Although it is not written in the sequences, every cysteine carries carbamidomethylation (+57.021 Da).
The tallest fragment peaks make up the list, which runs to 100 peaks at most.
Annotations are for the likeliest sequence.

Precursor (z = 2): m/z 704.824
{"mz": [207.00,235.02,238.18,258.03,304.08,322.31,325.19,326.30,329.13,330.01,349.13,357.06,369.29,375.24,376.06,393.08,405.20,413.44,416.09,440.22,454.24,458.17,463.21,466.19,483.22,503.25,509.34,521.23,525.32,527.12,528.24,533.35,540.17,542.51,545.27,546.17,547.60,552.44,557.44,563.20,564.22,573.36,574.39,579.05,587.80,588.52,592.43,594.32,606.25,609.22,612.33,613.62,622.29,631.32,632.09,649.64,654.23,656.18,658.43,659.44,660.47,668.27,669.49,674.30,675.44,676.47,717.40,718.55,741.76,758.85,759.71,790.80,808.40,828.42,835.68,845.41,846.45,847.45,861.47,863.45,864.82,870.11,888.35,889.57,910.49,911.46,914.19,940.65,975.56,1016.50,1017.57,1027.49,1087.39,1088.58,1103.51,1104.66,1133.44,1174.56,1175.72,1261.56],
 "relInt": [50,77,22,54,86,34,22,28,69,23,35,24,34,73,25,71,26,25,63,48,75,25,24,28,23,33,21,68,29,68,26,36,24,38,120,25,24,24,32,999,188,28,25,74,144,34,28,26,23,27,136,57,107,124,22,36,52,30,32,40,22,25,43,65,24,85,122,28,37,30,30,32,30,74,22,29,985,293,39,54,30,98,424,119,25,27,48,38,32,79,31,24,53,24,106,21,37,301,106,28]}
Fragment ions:
304.08  b3-H2O+
375.24  b4-H2O+
376.06  b4-H2O+ M+1
393.08  b4+
466.19  y4+
503.25  b5-H2O+
521.23  b5+
545.27  y5-H2O+
563.20  y5+
564.22  y5+ M+1
587.80  y11++ or b11++
622.29  b12-H2O++
631.32  b12++
674.30  y6-H2O+
675.44  y6-H2O+ M+1
717.40  b7+
718.55  b7+ M+1
828.42  b8-H2O+
846.45  b8+
847.45  b8+ M+1
888.35  y8+
1016.50  y9+
1017.57  y9+ M+1
1103.51  b10+
1104.66  b10+ M+1
1174.56  y11+
1175.72  y11+ M+1
1261.56  b12+
Putative peptide: SFSAKPVEPCASE (confidence 99%)
Backbone bonds with an ion: 8 of 12
Protein: SH3 domain-containing protein C23A1.17 (SPAC23A1.17, O42854)
Residues: 1361-1373
Taxon: Schizosaccharomyces pombe
Neutral mass: 1407.633 Da
Order not fixed by the main ion series: S1-F2, S3-A4, P6-V7, A11-S12

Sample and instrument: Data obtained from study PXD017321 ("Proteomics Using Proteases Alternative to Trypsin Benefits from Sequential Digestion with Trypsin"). Species sampled: Schizosaccharomyces pombe OY26. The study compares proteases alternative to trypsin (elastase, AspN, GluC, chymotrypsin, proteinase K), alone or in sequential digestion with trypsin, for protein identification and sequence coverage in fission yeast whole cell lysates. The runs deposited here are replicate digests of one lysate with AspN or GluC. Conditions of this sample: strain: oy26; material: whole cell lysate; extract: in-gel digest with GluC. Proteins were digested with Glu-C. Which instrument and fragmentation? LTQ Orbitrap Elite and CID. Fragment m/z values are accurate only to about 0.5.